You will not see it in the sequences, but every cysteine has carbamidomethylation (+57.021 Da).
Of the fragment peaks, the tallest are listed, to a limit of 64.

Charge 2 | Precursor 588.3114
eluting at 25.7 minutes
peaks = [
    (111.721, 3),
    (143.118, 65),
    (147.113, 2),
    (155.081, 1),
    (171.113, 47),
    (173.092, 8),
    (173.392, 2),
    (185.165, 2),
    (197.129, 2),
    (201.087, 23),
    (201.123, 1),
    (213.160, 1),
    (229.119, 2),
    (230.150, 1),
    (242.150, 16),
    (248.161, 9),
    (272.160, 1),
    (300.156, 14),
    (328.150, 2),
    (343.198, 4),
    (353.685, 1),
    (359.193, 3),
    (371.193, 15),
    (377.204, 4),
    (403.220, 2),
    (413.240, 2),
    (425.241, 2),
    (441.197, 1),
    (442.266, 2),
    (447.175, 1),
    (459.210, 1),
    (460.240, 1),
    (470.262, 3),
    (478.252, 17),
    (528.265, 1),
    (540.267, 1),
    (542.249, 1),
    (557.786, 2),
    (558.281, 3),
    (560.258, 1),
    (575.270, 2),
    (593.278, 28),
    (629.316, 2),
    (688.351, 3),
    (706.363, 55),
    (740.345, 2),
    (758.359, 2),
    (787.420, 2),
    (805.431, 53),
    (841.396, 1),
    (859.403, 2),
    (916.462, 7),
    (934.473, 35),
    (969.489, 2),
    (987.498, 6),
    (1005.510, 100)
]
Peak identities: -
Peptide call: not identified
Observed mass: 1174.608 Da

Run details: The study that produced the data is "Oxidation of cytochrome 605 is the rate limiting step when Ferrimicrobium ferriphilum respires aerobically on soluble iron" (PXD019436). Material from Ferrimicrobium acidiphilum DSM 19497 was analysed. Conditions of this sample: run type: fraction series; strain: DSM 19497; material: cells; fraction: basic reverse phase fraction 03. Protein cleavage by trypsin. Which instrument and fragmentation? Orbitrap Fusion and HCD.